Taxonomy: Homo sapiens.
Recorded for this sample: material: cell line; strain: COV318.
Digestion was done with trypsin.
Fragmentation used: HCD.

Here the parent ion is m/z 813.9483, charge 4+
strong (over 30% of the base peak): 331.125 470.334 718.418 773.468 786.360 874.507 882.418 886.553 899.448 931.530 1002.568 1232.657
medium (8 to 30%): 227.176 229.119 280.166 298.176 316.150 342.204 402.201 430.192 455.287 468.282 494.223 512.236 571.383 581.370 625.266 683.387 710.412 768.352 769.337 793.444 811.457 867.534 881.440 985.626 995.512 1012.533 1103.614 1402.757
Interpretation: SENVQDLLLLDVTPLSLGIETAGGVM(ox)TPLIK [strong, 90%]
Monoisotopic mass: 3251.7574 Da
Share of listed intensity explained: 78%
Bonds covered: 14 of 30
Source protein: Heat shock-related 70 kDa protein 2 (HSPA2, P54652)
Residues: 388-418
Precursor neutral mass: 3251.764 Da
Assignments: 470.334 (y4), 571.383 (y5), 718.418 (y6), 874.507 (y8), 931.530 (y9), 1002.568 (y10), 1103.614 (y11), 1232.657 (y12), 1402.757 (y14), 331.125 (b3), 430.192 (b4), 786.360 (b7), 899.448 (b8), 1012.533 (b9), 867.534 (y9-64), 768.352 (b7-18), 769.337 (b7-17), 881.440 (b8-18), 882.418 (b8-17), 995.512 (b9-17), 402.201 (a4), 227.176 (internal-LL), 229.119 (internal-DL), 280.166 (internal-VTP-18), 298.176 (internal-VTP), 316.150 (internal-DVT), 342.204 (internal-DLL), 455.287 (internal-DLLL), 468.282 (internal-PLSLG), 581.370 (internal-PLSLGI)